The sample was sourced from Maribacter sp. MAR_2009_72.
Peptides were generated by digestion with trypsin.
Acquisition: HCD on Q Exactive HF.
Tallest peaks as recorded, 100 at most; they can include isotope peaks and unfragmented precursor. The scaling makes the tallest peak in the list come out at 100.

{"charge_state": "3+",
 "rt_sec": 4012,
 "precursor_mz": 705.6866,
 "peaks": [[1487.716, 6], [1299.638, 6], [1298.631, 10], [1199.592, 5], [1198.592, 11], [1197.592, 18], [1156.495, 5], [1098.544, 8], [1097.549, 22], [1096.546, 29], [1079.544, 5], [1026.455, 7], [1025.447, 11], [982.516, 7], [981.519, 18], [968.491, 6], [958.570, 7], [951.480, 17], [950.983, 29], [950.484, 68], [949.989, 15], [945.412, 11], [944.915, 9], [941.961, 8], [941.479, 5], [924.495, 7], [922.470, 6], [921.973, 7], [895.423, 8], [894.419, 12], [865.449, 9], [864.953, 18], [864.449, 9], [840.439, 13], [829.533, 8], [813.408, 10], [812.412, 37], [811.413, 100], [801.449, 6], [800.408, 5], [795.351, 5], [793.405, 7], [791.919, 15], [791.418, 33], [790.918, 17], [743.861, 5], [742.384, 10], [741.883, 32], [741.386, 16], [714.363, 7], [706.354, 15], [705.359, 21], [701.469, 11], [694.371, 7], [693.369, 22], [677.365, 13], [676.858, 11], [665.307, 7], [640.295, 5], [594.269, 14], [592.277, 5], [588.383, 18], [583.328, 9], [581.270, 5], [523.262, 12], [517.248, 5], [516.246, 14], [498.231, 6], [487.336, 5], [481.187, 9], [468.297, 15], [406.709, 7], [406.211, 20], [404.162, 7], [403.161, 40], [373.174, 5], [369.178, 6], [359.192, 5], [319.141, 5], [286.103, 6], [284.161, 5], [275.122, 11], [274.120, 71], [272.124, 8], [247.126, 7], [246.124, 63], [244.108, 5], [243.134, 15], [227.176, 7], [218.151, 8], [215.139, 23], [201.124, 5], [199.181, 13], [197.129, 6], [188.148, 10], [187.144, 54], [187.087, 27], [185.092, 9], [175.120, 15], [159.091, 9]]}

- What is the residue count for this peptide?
  19 amino acid residues.

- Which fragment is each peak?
  * 218.15 = y2
* 468.30 = y4
* 583.33 = y5
* 714.36 = y6
* 811.41 = y7
* 406.21 = y7^2+
* 924.50 = y8
* 981.52 = y9
* 1096.55 = y10
* 1197.59 = y11
* 1298.63 = y12
* 743.86 = y14^2+
* 800.41 = y15^2+
* 274.12 = b2
* 403.16 = b3
* 516.25 = b4
* 201.12 = y2-NH3
* 793.41 = y7-H2O
* 498.23 = b4-H2O
* 246.12 = a2
* 199.18 = int LL-CO
* 215.14 = int EL-CO
* 227.18 = int LL
* 243.13 = int EL
* 481.19 = int PMDH
* 594.27 = int PMDHI
* 665.31 = int PMDHIA
* 159.09 = imm. W
* 247.13 = a2 13C
* 275.12 = b2 13C
* 404.16 = b3 13C
* 406.71 = y7^2+ 13C
* 517.25 = b4 13C
* 812.41 = y7 13C
* 813.41 = y7 13C2
* 982.52 = y9 13C
* 1097.55 = y10 13C
* 1098.54 = y10 13C2
* 1198.59 = y11 13C
* 1199.59 = y11 13C2
* 1299.64 = y12 13C

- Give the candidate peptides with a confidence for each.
  1. SWELLSTTTN(deam)GIPMDHIAK [secure, 99%]

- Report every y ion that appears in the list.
  y2, y4, y5, y6, y7, y8, y9, y10, y11, y12, y14 and y15.

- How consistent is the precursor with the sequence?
  Error in ppm: +1.2 (calculated m/z 705.6857).

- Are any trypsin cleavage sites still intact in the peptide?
  None.

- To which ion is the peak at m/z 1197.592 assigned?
  The ion y11 accounts for m/z 1197.592: the last 11 residues (TNGIPMDHIAK), charge 1+.